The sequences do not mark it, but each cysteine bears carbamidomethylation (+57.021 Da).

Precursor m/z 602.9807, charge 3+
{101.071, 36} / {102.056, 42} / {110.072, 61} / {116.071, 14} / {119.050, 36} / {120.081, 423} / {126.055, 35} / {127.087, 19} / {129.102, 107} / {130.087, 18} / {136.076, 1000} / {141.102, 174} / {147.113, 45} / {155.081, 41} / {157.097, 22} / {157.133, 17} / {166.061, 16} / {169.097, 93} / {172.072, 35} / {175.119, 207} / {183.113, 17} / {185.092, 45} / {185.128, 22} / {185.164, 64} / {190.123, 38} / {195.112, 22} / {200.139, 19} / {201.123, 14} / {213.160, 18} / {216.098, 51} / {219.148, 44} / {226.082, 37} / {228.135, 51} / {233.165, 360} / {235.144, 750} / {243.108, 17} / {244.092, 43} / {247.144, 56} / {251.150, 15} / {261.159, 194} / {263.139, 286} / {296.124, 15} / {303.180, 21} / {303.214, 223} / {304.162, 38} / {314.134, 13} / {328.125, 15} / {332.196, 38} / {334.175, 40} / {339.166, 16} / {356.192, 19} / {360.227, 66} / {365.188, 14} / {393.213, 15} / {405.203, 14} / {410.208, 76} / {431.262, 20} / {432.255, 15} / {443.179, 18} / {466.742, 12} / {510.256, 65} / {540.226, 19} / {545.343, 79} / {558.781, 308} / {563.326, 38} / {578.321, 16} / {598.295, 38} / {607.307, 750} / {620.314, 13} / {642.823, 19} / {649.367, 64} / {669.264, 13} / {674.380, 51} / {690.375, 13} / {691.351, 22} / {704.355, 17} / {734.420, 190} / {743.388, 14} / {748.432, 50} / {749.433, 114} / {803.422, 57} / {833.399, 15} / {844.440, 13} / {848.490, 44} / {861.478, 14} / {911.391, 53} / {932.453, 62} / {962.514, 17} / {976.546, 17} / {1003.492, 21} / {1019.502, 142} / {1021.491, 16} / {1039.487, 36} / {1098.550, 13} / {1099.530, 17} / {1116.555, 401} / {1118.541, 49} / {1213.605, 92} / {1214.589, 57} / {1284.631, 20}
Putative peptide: YVFIAPPSEEELEKR, probability 0.99
Modified residues: none
Precursor error: +0.2 ppm
Backbone bonds with an ion: 13 of 14
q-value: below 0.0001
Protein's organism: Neurospora crassa
Neutral mass: 1805.920 Da
Fragment assignments: 136.08 (imm. Y), 607.31 (y10^2+), 235.14 (a2), 120.08 (imm. F), 1116.56 (y9), 233.17 (internal FI-CO), 558.78 (y9^2+), 263.14 (b2), 303.21 (y2), 175.12 (y1), 261.16 (internal FI), 141.10 (internal AP-CO), 1019.50 (y8), 169.10 (internal AP), 1213.61 (y10), 545.34 (y4), 410.21 (b3), 360.23 (internal VFI), 510.26 (y8^2+), 932.45 (y7), 803.42 (y6), 247.14 (internal VF), 674.38 (y5), 185.09 (internal PS), 219.15 (internal VF-CO), 102.06 (imm. E), 332.20 (internal FIA), 598.30 (y10-H2O^2+), 195.11 (internal PP), 185.13 (internal IA), 157.10 (internal PS-CO), 1284.63 (y11), 431.26 (internal VFIA), 642.82 (y11^2+), 540.23 (internal PPSEE), 443.18 (internal PSEE), 1099.53 (y9-NH3), 157.13 (internal IA-CO), 432.26 (y3), 296.12 (internal PSE-H2O), 393.21 (y6-H2O^2+), 314.13 (internal PSE), 1098.55 (y9-H2O), 466.74 (y7^2+)

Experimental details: Source species: Neurospora crassa. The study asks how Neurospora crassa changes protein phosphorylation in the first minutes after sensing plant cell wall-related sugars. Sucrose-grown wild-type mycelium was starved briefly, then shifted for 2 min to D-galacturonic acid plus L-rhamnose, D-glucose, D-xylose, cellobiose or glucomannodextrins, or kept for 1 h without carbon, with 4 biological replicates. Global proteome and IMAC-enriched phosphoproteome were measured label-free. The proteins had been digested by trypsin. Instrument | Q Exactive.